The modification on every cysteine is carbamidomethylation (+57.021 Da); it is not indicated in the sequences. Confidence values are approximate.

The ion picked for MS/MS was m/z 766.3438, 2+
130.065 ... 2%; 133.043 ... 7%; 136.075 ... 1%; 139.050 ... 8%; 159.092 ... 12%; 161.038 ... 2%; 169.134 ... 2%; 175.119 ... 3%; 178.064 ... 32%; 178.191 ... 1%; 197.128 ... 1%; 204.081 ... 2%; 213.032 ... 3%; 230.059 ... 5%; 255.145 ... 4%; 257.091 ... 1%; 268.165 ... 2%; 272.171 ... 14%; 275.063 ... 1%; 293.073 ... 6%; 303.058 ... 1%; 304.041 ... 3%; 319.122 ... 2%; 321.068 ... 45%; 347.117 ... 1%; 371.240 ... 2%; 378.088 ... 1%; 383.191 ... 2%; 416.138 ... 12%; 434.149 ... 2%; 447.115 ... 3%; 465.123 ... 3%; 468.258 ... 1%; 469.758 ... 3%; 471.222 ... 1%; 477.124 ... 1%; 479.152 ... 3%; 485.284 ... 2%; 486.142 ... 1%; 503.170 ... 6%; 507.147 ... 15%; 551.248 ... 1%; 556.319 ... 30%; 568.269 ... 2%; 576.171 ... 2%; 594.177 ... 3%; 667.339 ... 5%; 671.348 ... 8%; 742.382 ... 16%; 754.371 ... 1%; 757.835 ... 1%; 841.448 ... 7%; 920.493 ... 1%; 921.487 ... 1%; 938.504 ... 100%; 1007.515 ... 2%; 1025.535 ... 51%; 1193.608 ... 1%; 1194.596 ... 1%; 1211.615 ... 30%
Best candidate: CCWSPVADANVPR (99%)
Modified residues: only the fixed ones | Molecular formula: C64H98N20O20S2 | Measured neutral mass: 1530.673 Da
Assignments: 175.119 -> y1; 272.171 -> y2; 371.240 -> y3; 485.284 -> y4; 556.319 -> y5; 671.348 -> y6; 742.382 -> y7; 841.448 -> y8; 938.504 -> y9; 469.758 -> y9²⁺; 1025.535 -> y10; 1211.615 -> y11; 321.068 -> b2; 507.147 -> b3; 594.177 -> b4; 255.145 -> y2-NH3; 468.258 -> y4-NH3; 920.493 -> y9-H2O; 1193.608 -> y11-H2O; 1194.596 -> y11-NH3; 303.058 -> b2-H2O; 576.171 -> b4-H2O; 133.043 -> a1; 293.073 -> a2; 479.152 -> a3; 757.835 -> precursor-NH3²⁺; 169.134 -> internal-PV-CO; 197.128 -> internal-PV; 268.165 -> internal-PVA; 319.122 -> internal-CW-CO; 347.117 -> internal-CW; 383.191 -> internal-PVAD; 416.138 -> internal-CWS-H2O; 434.149 -> internal-CWS; 568.269 -> internal-PVADAN; 159.092 -> immonium W

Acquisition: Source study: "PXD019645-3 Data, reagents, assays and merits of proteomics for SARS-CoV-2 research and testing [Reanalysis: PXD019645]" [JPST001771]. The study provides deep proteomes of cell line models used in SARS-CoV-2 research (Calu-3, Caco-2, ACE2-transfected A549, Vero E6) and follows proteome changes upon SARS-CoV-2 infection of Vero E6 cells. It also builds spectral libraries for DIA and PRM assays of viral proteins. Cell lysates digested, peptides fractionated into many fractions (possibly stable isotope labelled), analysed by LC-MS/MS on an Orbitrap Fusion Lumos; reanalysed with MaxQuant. Conditions of this sample: material: cells. Digested with trypsin. Source instrument: Orbitrap Fusion Lumos.